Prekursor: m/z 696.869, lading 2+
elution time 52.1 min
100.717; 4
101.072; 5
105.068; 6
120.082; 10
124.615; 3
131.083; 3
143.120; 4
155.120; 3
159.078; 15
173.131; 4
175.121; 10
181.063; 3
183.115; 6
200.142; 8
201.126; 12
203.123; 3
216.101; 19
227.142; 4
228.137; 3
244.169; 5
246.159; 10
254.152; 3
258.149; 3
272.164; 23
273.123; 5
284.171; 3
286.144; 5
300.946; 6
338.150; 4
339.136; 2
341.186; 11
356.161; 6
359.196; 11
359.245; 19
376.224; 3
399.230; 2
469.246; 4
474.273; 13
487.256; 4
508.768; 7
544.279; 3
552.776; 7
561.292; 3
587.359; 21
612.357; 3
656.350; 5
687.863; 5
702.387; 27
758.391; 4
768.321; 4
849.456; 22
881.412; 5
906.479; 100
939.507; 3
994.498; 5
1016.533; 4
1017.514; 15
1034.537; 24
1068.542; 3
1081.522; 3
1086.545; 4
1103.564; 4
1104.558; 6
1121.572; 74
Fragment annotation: 175.121 y1 +R, 246.159 y2 +A, 359.245 y3 +I, 474.273 y4 +D, 587.359 y5 +I, 702.387 y6 +D, 849.456 y7 +F, 906.479 y8 +G, 1034.537 y9 +Q, 1121.572 y10 +S, 561.292 y10^2, 159.078 b2 +TG, 272.164 b3 +I, 359.196 b4 +S, 487.256 b5 +Q, 544.279 b6 +G, 1016.533 y9-H2O, 1017.514 y9-NH3, 508.768 y9-H2O^2, 1103.564 y10-H2O, 552.776 y10-NH3^2, 254.152 b3-H2O, 341.186 b4-H2O, 469.246 b5-H2O, 131.083 a2, 244.169 a3, 687.863 p-H2O^2, 173.131 internal IS-CO, 183.115 internal IS-H2O, 201.126 internal IS, 216.101 internal SQ, 258.149 internal GIS, 273.123 internal SQG, 101.072 Q immonium, 120.082 F immonium, 1104.558 y10-H2O+i
Likeliest peptide: TGISQGFDIDIAR
P(correct): 0.99
PTMs: none
Elemental formula: C60H97N17O21
Calculated monoisotopic mass: 1391.7045 Da
Explained intensity: 82%
Bonds covered: 11 of 12
Observed mass: 1391.723 Da
Another precursor seems to contribute: IDGLLIDEDYAR/2 at m/z 696.86, with 286.144 b3, 399.230 b4, 768.321 y6, 881.412 y7, 994.498 y8

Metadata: Conditions of this sample: material: bacterial cells; medium: meat simulation medium; time: exponential growth phase. The protease used was trypsin. Instrument used: Q Exactive HF-X. Fragmentation used: HCD.